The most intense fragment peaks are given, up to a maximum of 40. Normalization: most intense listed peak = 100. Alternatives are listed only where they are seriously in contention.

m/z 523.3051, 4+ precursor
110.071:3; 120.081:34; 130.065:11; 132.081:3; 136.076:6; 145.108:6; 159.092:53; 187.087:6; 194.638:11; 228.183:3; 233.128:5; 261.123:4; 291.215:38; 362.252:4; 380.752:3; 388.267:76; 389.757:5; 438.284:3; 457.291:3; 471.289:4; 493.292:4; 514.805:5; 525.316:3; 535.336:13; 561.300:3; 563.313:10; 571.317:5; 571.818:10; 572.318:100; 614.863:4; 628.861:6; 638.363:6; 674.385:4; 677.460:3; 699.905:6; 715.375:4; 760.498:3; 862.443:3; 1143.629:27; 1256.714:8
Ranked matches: {"[+144.1021]-K[+144.1021]LFTYSDIWLFPK[+144.1021]": "99%"}
Mods: an iTRAQ 4-plex tag on the N-terminus, an iTRAQ 4-plex tag on K1 and an iTRAQ 4-plex tag on K13
Molecular formula: C96[13C]9H156N19[15N]3O22
Monoisotopic mass: 2089.1978 Da
Error: -3.1 ppm
Bonds covered: 9 of 12
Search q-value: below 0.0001
Protein match: Beta-1,4 N-acetylgalactosaminyltransferase 2 (B4galnt2, Q09199)
Location: 68-80
Species: Mus musculus
Order not shown by the fragments: K1-F3, W9-L10
What each peak is:
110.071:3 <unassigned>; 120.081:34 <immonium F>; 130.065:11 <unassigned>; 132.081:3 <unassigned>; 136.076:6 <immonium Y>; 145.108:6 <tag ion>; 159.092:53 <immonium W>; 187.087:6 <unassigned>; 194.638:11 <y(2)^2>; 228.183:3 <unassigned>; 233.128:5 <unassigned>; 261.123:4 <unassigned>; 291.215:38 <y(1)>; 362.252:4 <unassigned>; 380.752:3 <b(4)-H2O^2>; 388.267:76 <y(2)>; 389.757:5 <b(4)^2>; 438.284:3 <unassigned>; 457.291:3 <unassigned>; 471.289:4 <b(5)^2>; 493.292:4 <unassigned>; 514.805:5 <b(6)^2>; 525.316:3 <unassigned>; 535.336:13 <y(3)>; 561.300:3 <unassigned>; 563.313:10 <b(7)-H2O^2>; 571.317:5 <unassigned>; 571.818:10 <unassigned>; 572.318:100 <b(7)^2>; 614.863:4 <unassigned>; 628.861:6 <b(8)^2>; 638.363:6 <unassigned>; 674.385:4 <unassigned>; 677.460:3 <b(3)>; 699.905:6 <unassigned>; 715.375:4 <unassigned>; 760.498:3 <b(4)-H2O>; 862.443:3 <unassigned>; 1143.629:27 <b(7)>; 1256.714:8 <b(8)>

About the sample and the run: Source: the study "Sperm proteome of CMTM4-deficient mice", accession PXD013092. Origin (species): Mus musculus. The sample: material: sperm; itraq mix: Cmtm4 knockout and wild type. Protease: trypsin. Tandem mass spectra were obtained on Q Exactive.